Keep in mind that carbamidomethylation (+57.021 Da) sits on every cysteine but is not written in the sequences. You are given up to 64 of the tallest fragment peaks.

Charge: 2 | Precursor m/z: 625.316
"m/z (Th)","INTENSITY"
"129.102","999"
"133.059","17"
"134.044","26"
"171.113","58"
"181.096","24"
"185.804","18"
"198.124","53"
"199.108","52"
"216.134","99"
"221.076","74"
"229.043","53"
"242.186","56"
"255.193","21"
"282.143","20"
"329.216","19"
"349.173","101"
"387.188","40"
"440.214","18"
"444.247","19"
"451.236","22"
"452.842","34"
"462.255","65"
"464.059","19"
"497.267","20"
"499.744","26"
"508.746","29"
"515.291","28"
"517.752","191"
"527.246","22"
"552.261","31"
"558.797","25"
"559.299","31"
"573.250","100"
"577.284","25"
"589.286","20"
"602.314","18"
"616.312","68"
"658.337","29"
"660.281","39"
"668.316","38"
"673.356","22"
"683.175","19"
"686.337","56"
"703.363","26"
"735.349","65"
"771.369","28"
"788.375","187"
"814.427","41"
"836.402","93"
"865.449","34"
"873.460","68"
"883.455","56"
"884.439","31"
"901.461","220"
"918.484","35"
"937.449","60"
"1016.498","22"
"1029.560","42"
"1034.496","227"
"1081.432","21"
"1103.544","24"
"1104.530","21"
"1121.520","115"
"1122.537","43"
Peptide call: KSPTTSADLKSD
Conf.: 99%
Intensity explained: 55%; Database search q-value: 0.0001; Neutral mass: 1248.617 Da; Order taken from the database: none
Marked peaks: 1034.496 y10+, 901.461 b9+, 517.752 y10++, 788.375 b8+, 1121.520 y11+, 349.173 y3+, 573.250 internal PTTSAD, 216.134 b2+, 836.402 y8+, 221.076 y2+, 616.312 p-H2O++, 735.349 y7+, 462.255 y4+, 937.449 y9+, 242.186 internal LK, 883.455 b9-H2O+, 198.124 b2-H2O+, 199.108 b2-NH3+, 1029.560 b10+, 387.188 internal SPTT, 884.439 b9-NH3+, 559.299 b11++ isotope, 552.261 y11-H2O++, 508.746 y10-H2O++, 515.291 b5+, 134.044 y1+, 558.797 b11++, 577.284 y5+, 673.356 b7+, 451.236 b9++, 1016.498 y10-H2O+, 497.267 b5-H2O+, 329.216 internal LKS, 444.247 y4-H2O+, 602.314 b6+

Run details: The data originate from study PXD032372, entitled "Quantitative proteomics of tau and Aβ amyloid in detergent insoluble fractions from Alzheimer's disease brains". Sample from Homo sapiens. The digesting enzyme was Lys-N. Spectra from Orbitrap Eclipse, fragmentation method HCD.